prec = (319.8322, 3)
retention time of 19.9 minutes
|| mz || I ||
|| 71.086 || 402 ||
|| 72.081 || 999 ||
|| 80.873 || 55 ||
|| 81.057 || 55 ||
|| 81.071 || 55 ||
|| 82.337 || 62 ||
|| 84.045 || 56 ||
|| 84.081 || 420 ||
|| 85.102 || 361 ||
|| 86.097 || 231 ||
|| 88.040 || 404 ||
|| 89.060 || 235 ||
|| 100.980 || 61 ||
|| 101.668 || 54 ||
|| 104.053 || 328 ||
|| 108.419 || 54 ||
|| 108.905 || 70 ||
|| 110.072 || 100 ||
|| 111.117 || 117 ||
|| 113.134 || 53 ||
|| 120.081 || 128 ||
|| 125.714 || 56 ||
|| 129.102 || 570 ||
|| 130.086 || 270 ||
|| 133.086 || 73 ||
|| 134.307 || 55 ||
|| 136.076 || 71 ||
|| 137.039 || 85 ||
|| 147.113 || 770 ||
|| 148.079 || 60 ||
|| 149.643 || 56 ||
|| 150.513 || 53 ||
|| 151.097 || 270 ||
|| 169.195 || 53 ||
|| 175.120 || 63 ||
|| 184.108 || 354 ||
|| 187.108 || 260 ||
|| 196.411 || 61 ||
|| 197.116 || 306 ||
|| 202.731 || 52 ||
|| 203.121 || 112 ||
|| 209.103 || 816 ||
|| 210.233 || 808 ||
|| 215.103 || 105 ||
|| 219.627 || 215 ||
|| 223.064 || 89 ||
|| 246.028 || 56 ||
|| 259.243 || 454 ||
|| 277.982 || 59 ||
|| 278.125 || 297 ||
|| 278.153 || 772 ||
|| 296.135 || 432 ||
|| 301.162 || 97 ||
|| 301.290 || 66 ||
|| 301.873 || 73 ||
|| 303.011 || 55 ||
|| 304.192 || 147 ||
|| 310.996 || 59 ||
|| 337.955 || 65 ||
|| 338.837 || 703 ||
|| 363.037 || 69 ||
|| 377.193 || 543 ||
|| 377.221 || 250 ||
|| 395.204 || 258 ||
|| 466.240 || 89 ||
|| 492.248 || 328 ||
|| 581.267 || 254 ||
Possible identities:
* AHSVADVMK (0.99)
Molecular formula: C40H68N12O13S
Matched intensity: 55%
Cleavages seen: 7 of 8
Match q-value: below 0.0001
From protein: Glutamine synthetase (glnA1, Q0K990)
Residues: 2-10
Species: Cupriavidus necator
Precursor neutral mass: 956.475 Da
Annotation:
mz,ion
72.081,imm. V
84.081,imm. K-NH3
88.040,imm. D
104.053,imm. M
110.072,imm. H
129.102,y1-H2O
130.086,y1-NH3
147.113,y1
187.108,int(SV)
209.103,b2
215.103,int(DV)
278.125,b3-H2O
278.153,y2
296.135,b3
377.193,b4-H2O
377.221,y3
395.204,b4
466.240,b5
492.248,y4
581.267,b6

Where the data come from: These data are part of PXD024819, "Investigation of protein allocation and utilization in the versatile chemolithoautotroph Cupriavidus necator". Organism(s): Cupriavidus necator H16. The sample: strain: H16 (DSM 428); genome: GCA_000009285.2; material: whole cells; setting: chemostat steady state; medium: minimal medium, ammonium limitation (fructose carbon source); dilution rate: 0.20 per hour. Protease used: trypsin. The fragmentation method was HCD, and the measurements were made on Q Exactive HF.